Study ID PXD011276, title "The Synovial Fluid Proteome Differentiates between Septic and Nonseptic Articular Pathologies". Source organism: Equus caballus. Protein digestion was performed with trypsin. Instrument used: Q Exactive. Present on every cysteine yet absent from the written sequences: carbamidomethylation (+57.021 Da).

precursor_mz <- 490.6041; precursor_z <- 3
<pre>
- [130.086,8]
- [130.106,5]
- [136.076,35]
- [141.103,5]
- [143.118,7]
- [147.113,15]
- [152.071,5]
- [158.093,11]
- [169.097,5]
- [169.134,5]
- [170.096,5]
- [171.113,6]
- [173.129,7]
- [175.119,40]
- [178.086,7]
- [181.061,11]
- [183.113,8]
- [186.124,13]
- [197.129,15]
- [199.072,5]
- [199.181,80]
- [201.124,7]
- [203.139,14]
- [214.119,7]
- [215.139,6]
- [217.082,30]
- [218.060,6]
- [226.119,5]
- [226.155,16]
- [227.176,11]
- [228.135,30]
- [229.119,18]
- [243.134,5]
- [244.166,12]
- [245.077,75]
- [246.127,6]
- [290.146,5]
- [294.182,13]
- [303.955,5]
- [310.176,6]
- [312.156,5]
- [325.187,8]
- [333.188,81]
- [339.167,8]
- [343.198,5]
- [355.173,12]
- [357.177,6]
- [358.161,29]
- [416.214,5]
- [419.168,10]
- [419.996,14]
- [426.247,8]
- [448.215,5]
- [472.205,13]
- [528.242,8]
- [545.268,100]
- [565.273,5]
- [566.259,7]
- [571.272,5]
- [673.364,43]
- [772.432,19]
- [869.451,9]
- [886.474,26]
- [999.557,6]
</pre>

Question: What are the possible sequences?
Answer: IIDELNVKPDGTR
Match confidence: 99%
Alternatives: none in contention

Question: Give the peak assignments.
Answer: 175.119 y1; 333.188 y3; 448.215 y4; 545.268 y5; 673.364 y6; 772.432 y7; 886.474 y8; 999.557 y9; 227.176 b2; 158.093 y1-NH3; 528.242 y5-NH3; 869.451 y8-NH3; 199.181 a2; 186.124 NV-CO internal; 201.124 ID-CO internal; 214.119 NV internal; 215.139 EL-CO internal; 217.082 DE-CO internal; 226.155 KP internal; 228.135 LN internal; 229.119 ID internal; 243.134 EL internal; 245.077 DE internal; 339.167 ELN-H2O internal; 357.177 ELN internal; 358.161 IDE internal; 472.205 DELN internal

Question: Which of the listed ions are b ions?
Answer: b2.

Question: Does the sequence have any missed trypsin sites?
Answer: None present.

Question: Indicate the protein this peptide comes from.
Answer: Collagen alpha-3(VI) chain (COL6A3, A0A5F5PTP6), residues 968 to 980.

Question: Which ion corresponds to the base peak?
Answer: m/z 545.268 represents y5, namely the last 5 residues (PDGTR), charge 1+.